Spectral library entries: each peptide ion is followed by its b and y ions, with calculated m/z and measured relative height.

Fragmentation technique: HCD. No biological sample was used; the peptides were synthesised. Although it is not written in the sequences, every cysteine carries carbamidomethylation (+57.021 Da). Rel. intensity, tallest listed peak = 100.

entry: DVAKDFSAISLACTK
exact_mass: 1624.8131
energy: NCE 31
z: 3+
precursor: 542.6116
productMz: [679.344, 479.228, 834.399, 592.312, 147.113, 408.191, 792.428, 706.366, 215.103, 248.160, 763.362, 676.330, 517.761, 396.718, 947.483, 529.262, 286.140, 296.660]
i: [100, 47, 35, 29, 20, 13, 11, 11, 9, 7, 7, 5, 4, 3, 3, 3, 2, 2]
label: ["y6+", "y4+", "b8+", "y5+", "y1+", "y3+", "y7+", "y13++", "b2+", "y2+", "b7+", "b6+", "b10++", "y7++", "b9+", "b5+", "b3+", "y5++"]

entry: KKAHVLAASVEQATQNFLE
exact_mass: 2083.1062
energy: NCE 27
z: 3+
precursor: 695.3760
productMz: [912.492, 838.958, 148.060, 261.145, 129.102, 969.034, 781.936, 667.383, 717.907, 631.864, 567.835, 503.314, 410.264, 374.745, 453.780, 339.227, 282.684]
i: [100, 81, 62, 55, 31, 24, 21, 18, 14, 11, 7, 6, 5, 5, 4, 2, 2]
label: ["b17++", "b16++", "y1+", "y2+", "b2++", "b18++", "b15++", "b13++", "b14++", "b12++", "b11++", "b10++", "b8++", "b7++", "b9++", "b6++", "b5++"]

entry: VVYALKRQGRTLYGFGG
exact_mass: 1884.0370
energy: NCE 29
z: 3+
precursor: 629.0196
productMz: [843.957, 762.426, 893.492, 803.465, 876.999, 199.144, 133.061, 726.907, 670.365, 774.954, 905.510, 280.129, 606.318, 362.207, 693.422, 1055.527, 500.214, 433.245]
i: [100, 18, 15, 15, 13, 11, 10, 5, 4, 2, 2, 2, 1, 1, 1, 1, 1, 1]
label: ["y15++", "y14++", "y16++", "b14++", "b15++", "b2+", "y2+", "y13++", "y12++", "b13++", "b16++", "y3+", "y11++", "b3+", "b12++", "y10+", "y5+", "b4+"]

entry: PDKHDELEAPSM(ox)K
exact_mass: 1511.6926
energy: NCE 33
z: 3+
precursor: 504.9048
productMz: [478.233, 478.241, 418.201, 482.722, 549.270, 361.659, 518.237, 518.241, 678.313, 239.620, 239.624, 722.310, 708.327, 147.113, 381.180, 791.397, 297.138, 593.268, 275.139, 586.766, 213.087, 294.148, 1035.466, 1035.474, 650.814, 964.437, 835.394, 341.182, 566.767, 460.723]
i: [100, 100, 55, 53, 49, 45, 45, 45, 36, 31, 31, 22, 22, 20, 19, 15, 14, 12, 12, 12, 10, 10, 9, 9, 9, 7, 7, 6, 6, 5]
label: ["y4+", "b4+", "b7++", "b8++", "y5+", "b6++", "y9++", "b9++", "y6+", "y4++", "b4++", "b6+", "y12++", "y1+", "y3+", "y7+", "b5++", "b5+", "y5++", "y10++", "b2+", "y2+", "y9+", "b9+", "y11++", "b8+", "b7+", "b3+", "b10++", "y8++"]

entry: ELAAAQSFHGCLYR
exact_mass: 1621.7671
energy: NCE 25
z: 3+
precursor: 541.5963
productMz: [619.790, 690.828, 655.309, 584.272, 520.243, 668.318, 243.134, 805.377, 1039.478, 403.192, 611.297, 476.727, 952.446, 314.171, 747.370, 175.119, 338.182, 385.208, 1167.536, 451.266, 456.245]
i: [100, 95, 68, 28, 22, 9, 8, 7, 6, 5, 4, 4, 3, 2, 2, 2, 1, 1, 1, 1, 1]
label: ["y10++", "y12++", "y11++", "y9++", "y8++", "y5+", "b2+", "y6+", "y8+", "y6++", "y4+", "y7++", "y7+", "b3+", "y13++", "y1+", "y2+", "b4+", "y9+", "y3+", "b5+"]

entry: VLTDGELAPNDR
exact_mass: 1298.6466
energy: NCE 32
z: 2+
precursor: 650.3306
productMz: [501.242, 572.279, 1087.501, 685.363, 213.160, 871.427, 986.454, 175.119, 814.405, 314.207, 615.298, 1200.585, 429.234, 290.146, 544.254, 728.383, 799.420, 600.796]
i: [100, 75, 71, 61, 58, 52, 35, 28, 12, 9, 5, 3, 3, 2, 2, 2, 1, 1]
label: ["y4+", "y5+", "y10+", "y6+", "b2+", "y8+", "y9+", "y1+", "y7+", "b3+", "b6+", "y11+", "b4+", "y2+", "y10++", "b7+", "b8+", "y11++"]

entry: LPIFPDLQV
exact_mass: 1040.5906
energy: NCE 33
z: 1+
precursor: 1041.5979
productMz: [211.144, 571.309, 324.228, 471.297, 718.377, 246.145, 683.376, 359.229, 928.514, 796.460, 924.519, 568.349, 474.256]
i: [100, 93, 52, 52, 41, 24, 22, 15, 7, 7, 4, 3, 2]
label: ["b2+", "y5+", "b3+", "b4+", "y6+", "y2+", "b6+", "y3+", "y8+", "b7+", "b8+", "b5+", "y4+"]

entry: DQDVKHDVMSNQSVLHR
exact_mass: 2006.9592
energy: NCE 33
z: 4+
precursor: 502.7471
productMz: [425.262, 611.362, 524.330, 175.119, 312.178, 244.093, 635.280, 419.688, 359.120, 469.222, 578.259, 213.135, 739.421, 940.496, 536.272, 470.752, 937.437, 838.369, 534.743, 156.593, 699.309, 262.669, 458.188, 1068.478, 306.185, 853.464, 711.849, 423.856, 588.965, 1071.536, 742.825, 643.320, 1155.510, 370.214, 566.270, 474.902]
i: [100, 60, 56, 36, 36, 21, 15, 14, 14, 11, 10, 9, 9, 7, 6, 6, 6, 6, 5, 4, 4, 4, 3, 3, 3, 3, 3, 3, 3, 1, 1, 1, 1, 1, 1, 1]
label: ["y3+", "y5+", "y4+", "y1+", "y2+", "b2+", "b11++", "b7++", "b3+", "b8++", "b10++", "y3++", "y6+", "y8+", "y9++", "y8++", "b8+", "b7+", "b9++", "y2++", "b12++", "y4++", "b4+", "b9+", "y5++", "y7+", "y12++", "b11+++", "y15+++", "y9+", "b13++", "y11++", "b10+", "y6++", "b15+++", "y12+++"]